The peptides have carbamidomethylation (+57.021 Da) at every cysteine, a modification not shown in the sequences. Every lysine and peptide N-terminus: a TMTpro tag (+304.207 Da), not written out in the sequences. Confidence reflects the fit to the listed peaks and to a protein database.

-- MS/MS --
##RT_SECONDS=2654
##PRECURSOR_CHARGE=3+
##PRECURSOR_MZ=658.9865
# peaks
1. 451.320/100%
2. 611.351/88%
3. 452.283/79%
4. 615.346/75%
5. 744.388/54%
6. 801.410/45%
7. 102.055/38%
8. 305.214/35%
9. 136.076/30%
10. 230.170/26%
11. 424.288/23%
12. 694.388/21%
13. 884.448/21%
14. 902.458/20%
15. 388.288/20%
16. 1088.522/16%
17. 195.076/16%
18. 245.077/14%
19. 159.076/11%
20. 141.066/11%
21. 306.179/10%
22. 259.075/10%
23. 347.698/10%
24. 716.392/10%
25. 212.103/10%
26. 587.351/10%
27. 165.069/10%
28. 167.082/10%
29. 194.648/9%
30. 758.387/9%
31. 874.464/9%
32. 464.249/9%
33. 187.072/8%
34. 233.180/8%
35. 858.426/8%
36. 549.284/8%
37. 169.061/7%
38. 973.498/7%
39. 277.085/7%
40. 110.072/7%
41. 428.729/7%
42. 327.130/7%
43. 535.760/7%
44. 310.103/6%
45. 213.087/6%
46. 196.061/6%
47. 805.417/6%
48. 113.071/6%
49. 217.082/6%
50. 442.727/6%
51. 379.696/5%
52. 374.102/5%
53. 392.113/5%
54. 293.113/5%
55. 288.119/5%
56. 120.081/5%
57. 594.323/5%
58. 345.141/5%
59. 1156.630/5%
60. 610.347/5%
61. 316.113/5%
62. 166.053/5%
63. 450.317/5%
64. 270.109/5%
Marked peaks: y1 +K at 451.320, y2 +C at 611.351, y2^2 at 306.179, y3 +M[+15.9949] at 758.387, y3^2 at 379.696, b1 +F at 452.283, b2 +Y at 615.346, b3 +E at 744.388, b4 +G at 801.410, b5 +T at 902.458, b6 +A at 973.498, b7 +D at 1088.522, y2-NH3 at 594.323, y3-CH4SO at 694.388, y3-CH4SO^2 at 347.698, b5-H2O at 884.448, a1 at 424.288, a2 at 587.351, a3 at 716.392, a5 at 874.464, int(GT-H2O) at 141.066, int(GT) at 159.076, int(EG-H2O) at 169.061, int(EG) at 187.072, int(DE-CO) at 217.082, int(DE) at 245.077, int(EM[+15.9949]-H2O) at 259.075, int(EGT-H2O) at 270.109, int(EM[+15.9949]) at 277.085, int(EGT) at 288.119, int(YE) at 293.113, int(ADE) at 316.113, int(GTAD) at 345.141, int(DEM[+15.9949]-H2O) at 374.102, int(DEM[+15.9949]) at 392.113, immonium E at 102.055, immonium F at 120.081, immonium Y at 136.076, whole tag at 305.214
Proposed peptide: FYEGTADEM[+15.9949]CK 0.99
PTMs: oxidation on M9
Monoisotopic mass: 1973.9360 Da
Precursor error: +0.8 ppm
Matched intensity: 80%
Bond coverage: 10 of 10
Protein's organism: Homo sapiens
Observed mass: 1973.938 Da

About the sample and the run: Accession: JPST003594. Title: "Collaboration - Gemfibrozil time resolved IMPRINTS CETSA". The sample derives from Homo sapiens. The sample: strain: PC3; fraction: 8. The peptides result from digestion with trypsin. MS2 spectra: HCD, acquired on Q Exactive.